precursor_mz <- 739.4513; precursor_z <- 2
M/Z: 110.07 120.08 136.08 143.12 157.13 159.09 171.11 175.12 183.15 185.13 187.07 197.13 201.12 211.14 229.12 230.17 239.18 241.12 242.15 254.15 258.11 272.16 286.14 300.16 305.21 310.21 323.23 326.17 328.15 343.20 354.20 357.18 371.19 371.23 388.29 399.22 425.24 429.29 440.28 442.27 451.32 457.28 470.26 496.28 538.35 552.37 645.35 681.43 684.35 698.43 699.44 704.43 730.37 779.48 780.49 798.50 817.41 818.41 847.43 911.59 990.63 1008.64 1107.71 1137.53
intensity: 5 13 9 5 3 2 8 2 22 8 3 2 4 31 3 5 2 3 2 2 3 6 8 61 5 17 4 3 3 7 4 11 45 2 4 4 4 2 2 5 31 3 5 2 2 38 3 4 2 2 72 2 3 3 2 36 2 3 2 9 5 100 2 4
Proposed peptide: ADIAVPLVFTK[+304.2071]
Assignment confidence: near certain
PTMs: a TMTpro tag on K11 | Theoretical neutral mass: 1476.8877 Da | Backbone bonds with an ion: 9 of 10 | Species: Rattus norvegicus | Observed mass: 1476.888 Da | Residues the ladder does not order: A1-D2
Identified fragments: 120.08 (imm F); 143.12 (int. AV-CO); 157.13 (int. IA-CO); 171.11 (int. AV); 183.15 (int. PL-CO); 185.13 (int. IA); 187.07 (b2); 197.13 (int. VP); 201.12 (int. DI-CO); 211.14 (int. PL); 229.12 (int. DI); 272.16 (a3); 300.16 (b3); 305.21 (intact tag); 310.21 (int. VPL); 343.20 (a4); 371.19 (b4); 399.22 (int. DIAV); 442.27 (a5); 451.32 (y1); 457.28 (int. PLVF); 470.26 (b5); 552.37 (y2); 681.43 (y3-H2O); 699.44 (y3); 780.49 (y4-H2O); 798.50 (y4); 911.59 (y5); 990.63 (y6-H2O); 1008.64 (y6); 1107.71 (y7)

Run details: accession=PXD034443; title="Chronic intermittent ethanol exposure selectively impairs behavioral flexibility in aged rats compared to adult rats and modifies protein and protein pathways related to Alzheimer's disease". Sample organism: Rattus norvegicus. Enzyme used for proteolysis: trypsin. Data were collected on Q Exactive HF.